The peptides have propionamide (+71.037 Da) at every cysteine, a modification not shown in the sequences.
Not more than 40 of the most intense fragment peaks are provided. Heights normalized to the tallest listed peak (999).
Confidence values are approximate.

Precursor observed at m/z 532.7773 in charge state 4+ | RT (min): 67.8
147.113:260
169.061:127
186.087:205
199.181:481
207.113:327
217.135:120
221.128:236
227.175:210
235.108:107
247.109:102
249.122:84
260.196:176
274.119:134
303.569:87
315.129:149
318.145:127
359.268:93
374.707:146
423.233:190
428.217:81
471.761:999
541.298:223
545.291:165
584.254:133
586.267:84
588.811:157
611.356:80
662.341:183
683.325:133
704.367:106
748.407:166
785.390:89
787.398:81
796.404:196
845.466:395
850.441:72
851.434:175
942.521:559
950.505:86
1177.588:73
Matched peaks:
y1+ +K: 147.113
y2+ +I: 260.196
y3+ +V: 359.268
y5+ +HD: 611.356
y6+ +H: 748.407
y6++: 374.707
y7+ +P: 845.466
y7++: 423.233
y8+ +P: 942.521
y8++: 471.761
y9++ +F: 545.291
y10++ +S: 588.811
y11++ +F: 662.341
b2+ +LL: 227.175
b5+ +GQE: 541.298
b6+ +Y: 704.367
y13-H2O++: 785.390
b7-H2O+: 787.398
a2+: 199.181
int. GQ: 186.087
int. FS-CO: 207.113
int. TF-CO: 221.128
int. FS: 235.108
int. TF: 249.122
int. GQE: 315.129
int. LGQE: 428.217
int. PPHHD: 584.254
int. PPHHDV: 683.325
Ranking:
* LLGQEYTFSFPPHHDVIK: 99%
Formula: C101H146N24O27 | Calculated monoisotopic mass: 2127.0789 Da | Explained intensity: 82% | Cleavages seen: 13 of 17 | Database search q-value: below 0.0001 | Source protein: Sarcosine dehydrogenase (SARDH, E1BB28) | Residues: 542-559 | Organism: Bos taurus | Precursor neutral mass: 2127.080 Da | Order not fixed by the main ion series: G3-E5, H14-D15

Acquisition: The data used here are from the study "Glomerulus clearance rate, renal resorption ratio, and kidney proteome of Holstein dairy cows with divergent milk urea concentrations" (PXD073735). The sample is from Bos taurus. The sample: strain: German Holstein; material: kidney cortex and medulla; medium: total mixed ration, 15% crude protein. Digestion: trypsin. Instrument = Q Exactive HF.